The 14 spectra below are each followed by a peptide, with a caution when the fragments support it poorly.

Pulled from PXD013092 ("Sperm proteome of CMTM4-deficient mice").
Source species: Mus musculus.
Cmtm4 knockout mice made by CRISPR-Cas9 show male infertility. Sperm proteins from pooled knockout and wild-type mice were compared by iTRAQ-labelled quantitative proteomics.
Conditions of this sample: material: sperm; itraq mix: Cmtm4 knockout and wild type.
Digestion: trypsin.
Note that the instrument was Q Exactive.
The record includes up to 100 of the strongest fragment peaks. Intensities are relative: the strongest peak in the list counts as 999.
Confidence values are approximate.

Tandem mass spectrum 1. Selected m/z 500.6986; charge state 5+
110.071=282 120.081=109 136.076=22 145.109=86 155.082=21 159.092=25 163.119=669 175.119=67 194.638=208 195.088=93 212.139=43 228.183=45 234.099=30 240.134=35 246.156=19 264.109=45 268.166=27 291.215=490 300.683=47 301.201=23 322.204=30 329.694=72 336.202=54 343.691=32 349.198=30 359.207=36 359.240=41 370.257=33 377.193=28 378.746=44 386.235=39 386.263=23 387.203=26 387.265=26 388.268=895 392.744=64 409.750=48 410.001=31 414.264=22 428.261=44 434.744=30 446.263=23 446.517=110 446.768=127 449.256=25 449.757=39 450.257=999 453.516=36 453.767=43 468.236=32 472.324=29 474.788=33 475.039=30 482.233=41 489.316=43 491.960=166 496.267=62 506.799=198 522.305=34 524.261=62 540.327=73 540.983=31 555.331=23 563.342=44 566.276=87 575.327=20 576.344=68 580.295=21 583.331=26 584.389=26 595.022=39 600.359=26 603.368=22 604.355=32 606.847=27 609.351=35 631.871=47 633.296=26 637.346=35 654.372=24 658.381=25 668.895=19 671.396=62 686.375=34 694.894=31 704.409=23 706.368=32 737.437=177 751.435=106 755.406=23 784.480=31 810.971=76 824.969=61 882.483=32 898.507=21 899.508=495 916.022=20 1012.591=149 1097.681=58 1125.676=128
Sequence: unidentified

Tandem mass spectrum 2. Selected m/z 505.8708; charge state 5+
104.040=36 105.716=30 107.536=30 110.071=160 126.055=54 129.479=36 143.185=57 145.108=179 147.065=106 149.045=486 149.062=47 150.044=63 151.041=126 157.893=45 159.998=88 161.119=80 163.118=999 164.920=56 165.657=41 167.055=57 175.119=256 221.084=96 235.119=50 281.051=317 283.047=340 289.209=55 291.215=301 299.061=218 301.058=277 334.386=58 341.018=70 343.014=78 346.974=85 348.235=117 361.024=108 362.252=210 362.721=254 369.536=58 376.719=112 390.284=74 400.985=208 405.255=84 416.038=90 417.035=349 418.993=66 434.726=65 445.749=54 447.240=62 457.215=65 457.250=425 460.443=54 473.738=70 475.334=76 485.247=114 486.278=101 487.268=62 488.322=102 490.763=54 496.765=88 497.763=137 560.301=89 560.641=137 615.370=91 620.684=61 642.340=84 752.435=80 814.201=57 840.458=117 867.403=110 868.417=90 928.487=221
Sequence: unknown

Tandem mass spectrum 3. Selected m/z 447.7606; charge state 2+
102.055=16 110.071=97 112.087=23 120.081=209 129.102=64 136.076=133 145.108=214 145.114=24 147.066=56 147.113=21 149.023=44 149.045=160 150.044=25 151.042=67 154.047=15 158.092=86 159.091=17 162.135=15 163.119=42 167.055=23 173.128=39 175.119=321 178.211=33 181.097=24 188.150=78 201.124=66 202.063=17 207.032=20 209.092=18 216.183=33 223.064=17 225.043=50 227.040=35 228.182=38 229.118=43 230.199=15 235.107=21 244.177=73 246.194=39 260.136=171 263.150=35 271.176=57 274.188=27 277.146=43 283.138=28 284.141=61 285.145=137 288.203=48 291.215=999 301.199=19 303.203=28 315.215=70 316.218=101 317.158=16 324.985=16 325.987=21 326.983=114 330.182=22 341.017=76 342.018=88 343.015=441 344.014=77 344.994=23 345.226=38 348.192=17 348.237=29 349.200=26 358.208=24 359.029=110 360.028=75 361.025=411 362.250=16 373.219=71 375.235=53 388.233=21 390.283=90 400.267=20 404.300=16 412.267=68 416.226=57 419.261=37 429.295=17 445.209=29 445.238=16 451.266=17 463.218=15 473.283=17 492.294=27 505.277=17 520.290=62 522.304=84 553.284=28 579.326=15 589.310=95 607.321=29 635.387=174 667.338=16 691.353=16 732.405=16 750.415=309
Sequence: unknown

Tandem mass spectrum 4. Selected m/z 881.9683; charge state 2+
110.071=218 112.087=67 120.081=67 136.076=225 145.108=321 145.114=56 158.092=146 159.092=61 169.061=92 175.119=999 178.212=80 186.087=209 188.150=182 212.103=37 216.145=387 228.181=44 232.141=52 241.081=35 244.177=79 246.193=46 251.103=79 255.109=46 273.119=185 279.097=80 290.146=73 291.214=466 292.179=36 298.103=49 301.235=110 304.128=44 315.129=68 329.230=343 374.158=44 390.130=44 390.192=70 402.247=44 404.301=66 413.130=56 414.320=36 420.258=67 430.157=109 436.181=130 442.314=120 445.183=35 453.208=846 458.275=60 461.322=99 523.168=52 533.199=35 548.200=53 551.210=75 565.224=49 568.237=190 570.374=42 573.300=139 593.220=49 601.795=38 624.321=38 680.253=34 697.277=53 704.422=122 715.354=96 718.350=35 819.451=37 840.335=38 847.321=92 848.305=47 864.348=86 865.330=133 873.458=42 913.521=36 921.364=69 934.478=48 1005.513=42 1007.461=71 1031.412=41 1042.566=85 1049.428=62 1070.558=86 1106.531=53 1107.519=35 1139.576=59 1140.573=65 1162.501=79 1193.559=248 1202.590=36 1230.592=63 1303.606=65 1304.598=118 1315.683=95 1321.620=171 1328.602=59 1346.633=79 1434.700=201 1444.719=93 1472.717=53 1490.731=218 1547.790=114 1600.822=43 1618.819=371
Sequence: no confident match

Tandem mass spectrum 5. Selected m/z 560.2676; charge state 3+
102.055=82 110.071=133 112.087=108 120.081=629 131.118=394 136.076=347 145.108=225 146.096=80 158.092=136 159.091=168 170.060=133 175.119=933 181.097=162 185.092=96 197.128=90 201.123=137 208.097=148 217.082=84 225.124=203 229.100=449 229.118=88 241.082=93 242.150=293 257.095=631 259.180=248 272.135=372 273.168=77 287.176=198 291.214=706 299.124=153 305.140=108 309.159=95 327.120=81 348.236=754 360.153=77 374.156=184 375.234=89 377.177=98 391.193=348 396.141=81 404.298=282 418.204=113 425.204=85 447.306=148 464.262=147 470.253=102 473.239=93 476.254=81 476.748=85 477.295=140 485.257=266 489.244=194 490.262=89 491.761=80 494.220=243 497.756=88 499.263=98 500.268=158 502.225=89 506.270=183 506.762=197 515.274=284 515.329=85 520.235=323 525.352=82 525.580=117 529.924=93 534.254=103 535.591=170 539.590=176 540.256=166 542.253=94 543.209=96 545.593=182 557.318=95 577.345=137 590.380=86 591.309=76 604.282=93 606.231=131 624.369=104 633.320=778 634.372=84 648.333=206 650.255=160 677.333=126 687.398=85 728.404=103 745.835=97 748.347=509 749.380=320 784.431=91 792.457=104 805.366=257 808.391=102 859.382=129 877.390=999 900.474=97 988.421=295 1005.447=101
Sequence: no reliable match

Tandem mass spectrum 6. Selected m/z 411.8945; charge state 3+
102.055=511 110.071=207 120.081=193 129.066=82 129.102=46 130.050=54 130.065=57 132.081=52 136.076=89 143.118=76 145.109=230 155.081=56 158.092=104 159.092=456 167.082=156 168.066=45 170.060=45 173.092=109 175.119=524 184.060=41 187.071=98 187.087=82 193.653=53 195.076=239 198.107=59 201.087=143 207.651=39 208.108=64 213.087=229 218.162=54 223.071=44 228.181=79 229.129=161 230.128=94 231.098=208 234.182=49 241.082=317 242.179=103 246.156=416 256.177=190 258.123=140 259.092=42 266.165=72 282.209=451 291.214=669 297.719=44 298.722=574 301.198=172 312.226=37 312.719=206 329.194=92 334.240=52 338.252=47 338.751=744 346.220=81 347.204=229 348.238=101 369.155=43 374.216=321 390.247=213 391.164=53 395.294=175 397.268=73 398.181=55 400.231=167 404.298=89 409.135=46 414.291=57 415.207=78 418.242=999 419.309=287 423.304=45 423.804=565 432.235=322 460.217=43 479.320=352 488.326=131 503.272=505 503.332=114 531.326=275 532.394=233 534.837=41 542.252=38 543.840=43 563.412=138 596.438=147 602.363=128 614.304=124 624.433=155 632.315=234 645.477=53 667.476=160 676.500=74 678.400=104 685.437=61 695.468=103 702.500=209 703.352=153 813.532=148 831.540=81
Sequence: no peptide assigned

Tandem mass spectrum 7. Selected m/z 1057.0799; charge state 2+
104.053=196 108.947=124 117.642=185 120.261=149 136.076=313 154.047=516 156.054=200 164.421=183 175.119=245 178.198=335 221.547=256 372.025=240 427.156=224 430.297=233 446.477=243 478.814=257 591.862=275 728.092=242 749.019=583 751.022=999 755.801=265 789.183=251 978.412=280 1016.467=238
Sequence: not identified

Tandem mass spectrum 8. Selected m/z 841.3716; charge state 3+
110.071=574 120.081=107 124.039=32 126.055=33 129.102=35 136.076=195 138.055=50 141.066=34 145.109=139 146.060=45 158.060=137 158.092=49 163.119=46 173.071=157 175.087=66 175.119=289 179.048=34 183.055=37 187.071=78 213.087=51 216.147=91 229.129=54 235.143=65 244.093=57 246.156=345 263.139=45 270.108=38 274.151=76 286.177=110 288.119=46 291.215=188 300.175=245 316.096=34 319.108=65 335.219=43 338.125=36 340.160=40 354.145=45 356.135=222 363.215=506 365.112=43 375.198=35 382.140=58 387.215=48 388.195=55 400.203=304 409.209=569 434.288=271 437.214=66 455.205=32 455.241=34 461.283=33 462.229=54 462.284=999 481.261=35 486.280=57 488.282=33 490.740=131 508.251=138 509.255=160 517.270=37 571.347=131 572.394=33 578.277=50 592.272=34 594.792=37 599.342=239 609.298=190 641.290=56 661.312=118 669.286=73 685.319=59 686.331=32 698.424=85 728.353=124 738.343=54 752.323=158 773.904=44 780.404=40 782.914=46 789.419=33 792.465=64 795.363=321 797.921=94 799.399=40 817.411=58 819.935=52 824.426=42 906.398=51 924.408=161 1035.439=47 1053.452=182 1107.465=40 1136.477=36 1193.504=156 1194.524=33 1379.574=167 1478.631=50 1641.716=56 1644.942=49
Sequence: no peptide assigned

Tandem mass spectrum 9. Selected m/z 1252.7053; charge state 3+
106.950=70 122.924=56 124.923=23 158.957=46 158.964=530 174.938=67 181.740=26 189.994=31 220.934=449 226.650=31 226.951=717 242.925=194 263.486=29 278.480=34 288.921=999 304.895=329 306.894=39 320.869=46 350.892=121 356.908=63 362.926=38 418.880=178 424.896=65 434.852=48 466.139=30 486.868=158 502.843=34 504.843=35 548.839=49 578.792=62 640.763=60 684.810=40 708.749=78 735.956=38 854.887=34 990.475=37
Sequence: none found

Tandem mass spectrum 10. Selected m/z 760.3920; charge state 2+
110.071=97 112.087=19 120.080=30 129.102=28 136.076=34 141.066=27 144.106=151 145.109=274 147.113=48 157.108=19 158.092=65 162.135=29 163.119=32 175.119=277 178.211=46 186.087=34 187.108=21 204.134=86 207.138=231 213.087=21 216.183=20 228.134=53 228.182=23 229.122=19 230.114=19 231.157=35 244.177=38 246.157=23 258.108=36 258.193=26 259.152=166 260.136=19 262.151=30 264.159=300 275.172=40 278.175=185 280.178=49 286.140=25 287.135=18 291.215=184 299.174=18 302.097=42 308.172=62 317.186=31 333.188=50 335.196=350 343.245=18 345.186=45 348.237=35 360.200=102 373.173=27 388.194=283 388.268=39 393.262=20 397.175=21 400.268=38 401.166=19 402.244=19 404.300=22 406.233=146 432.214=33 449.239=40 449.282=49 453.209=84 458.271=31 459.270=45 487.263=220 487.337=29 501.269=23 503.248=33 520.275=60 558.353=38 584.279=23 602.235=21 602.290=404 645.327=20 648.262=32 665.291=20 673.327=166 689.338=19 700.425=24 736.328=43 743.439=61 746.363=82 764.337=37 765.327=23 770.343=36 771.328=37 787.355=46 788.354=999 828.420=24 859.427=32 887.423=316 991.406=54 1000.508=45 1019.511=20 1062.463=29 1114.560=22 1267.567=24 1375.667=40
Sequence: no reliable match

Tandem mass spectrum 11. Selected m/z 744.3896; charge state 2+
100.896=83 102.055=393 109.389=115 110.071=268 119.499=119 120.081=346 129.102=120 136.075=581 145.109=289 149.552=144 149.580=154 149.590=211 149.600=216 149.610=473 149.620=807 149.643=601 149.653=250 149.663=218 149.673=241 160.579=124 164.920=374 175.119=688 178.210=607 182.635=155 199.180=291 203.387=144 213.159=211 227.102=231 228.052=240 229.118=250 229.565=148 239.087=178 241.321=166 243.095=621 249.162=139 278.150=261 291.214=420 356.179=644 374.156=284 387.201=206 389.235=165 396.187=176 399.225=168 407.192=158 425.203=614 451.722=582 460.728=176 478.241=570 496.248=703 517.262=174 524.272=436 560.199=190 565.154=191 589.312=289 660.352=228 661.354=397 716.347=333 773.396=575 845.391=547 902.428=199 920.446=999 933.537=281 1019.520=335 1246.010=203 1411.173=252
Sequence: unassigned

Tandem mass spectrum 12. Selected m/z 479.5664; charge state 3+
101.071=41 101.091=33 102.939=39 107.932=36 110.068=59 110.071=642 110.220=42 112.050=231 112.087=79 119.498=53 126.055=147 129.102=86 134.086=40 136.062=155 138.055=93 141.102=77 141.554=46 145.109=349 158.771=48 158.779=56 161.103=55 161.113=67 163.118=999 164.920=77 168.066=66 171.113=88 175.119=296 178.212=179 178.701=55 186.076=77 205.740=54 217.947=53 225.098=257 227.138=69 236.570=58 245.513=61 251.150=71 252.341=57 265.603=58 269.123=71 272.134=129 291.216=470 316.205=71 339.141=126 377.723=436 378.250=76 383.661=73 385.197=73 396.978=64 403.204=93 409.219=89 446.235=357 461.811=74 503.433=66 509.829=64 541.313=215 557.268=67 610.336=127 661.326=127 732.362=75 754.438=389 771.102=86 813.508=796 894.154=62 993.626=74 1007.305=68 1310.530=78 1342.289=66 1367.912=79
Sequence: no reliable match

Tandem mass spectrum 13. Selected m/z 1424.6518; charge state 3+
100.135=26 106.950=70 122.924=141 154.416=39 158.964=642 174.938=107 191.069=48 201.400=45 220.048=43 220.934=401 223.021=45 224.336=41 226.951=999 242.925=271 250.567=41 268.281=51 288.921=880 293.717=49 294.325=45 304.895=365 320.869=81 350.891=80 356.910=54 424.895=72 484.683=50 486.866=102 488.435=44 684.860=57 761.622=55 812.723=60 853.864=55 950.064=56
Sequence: unassigned

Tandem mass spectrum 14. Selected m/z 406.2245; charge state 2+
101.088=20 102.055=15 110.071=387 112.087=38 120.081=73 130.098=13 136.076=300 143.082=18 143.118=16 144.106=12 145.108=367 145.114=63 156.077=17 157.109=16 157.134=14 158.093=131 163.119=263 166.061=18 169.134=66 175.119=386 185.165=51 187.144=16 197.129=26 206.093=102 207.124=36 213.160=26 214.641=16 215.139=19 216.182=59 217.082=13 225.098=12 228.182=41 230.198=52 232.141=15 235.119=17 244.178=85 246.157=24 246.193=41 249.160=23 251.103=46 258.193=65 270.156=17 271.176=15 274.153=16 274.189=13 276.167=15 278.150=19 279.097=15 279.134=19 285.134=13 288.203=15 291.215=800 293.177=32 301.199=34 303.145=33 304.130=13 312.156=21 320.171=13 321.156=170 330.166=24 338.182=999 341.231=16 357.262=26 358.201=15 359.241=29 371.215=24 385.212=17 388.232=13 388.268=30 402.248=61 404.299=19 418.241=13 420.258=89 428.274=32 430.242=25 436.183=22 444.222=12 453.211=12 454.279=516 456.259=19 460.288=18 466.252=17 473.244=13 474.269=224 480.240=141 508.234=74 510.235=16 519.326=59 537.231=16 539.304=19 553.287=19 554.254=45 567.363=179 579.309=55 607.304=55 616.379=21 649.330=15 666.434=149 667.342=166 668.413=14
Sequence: no reliable match